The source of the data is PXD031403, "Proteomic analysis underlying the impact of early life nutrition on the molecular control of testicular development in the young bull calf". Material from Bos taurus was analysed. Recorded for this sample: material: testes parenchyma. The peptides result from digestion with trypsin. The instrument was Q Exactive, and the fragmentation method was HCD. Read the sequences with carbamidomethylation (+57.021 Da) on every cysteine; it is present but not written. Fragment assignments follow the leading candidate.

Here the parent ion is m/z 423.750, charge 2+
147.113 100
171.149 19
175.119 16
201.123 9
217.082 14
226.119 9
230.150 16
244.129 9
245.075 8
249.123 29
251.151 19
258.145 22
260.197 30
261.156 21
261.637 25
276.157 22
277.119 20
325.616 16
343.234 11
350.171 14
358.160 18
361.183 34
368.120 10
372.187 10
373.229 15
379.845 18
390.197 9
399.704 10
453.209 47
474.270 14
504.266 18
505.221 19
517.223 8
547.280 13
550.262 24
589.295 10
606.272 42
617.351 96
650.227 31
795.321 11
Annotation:
ion	m/z
y1	147.113
y2	260.197
b2	258.145
a2	230.150
a3	343.234
ID: KELSELK
Conf.: 0.40
Next best: KLMMT(-h2o)LK, probability 0.20; TKLDELK, probability 0.20